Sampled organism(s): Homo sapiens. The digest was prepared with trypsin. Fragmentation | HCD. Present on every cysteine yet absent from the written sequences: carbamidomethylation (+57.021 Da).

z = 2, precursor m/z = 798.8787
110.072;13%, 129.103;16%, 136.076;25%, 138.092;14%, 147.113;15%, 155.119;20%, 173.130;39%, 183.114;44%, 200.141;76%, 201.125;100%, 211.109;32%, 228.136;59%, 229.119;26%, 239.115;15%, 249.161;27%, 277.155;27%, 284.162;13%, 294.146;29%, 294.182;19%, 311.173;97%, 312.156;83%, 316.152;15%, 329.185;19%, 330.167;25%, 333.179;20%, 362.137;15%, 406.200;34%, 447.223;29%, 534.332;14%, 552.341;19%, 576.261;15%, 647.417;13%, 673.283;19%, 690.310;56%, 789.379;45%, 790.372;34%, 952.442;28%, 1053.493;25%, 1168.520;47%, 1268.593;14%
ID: N(deam)LTVDTYVNENGEK
Estimated probability: 65%
Alternatives: NLTVDTYVNENGEK selected as M+1 (confidence 35%)
Source protein: Protein-glutamine gamma-glutamyltransferase 4 (TGM4, P49221)
Position in protein: 301-314
Taxon: Homo sapiens
Measured neutral mass: 1595.743 Da
Interpreted peaks (first sequence):
129.10	y1-H2O
136.08	imm. Y
147.11	y1
201.13	a2
211.11	b2-H2O
229.12	b2
312.16	b3-H2O
316.15	y3-NH3
330.17	b3
333.18	y3
447.22	y4
576.26	y5
673.28	y6-NH3
690.31	y6
789.38	y7
790.37	parent-NH3++
952.44	y8
1053.49	y9
1168.52	y10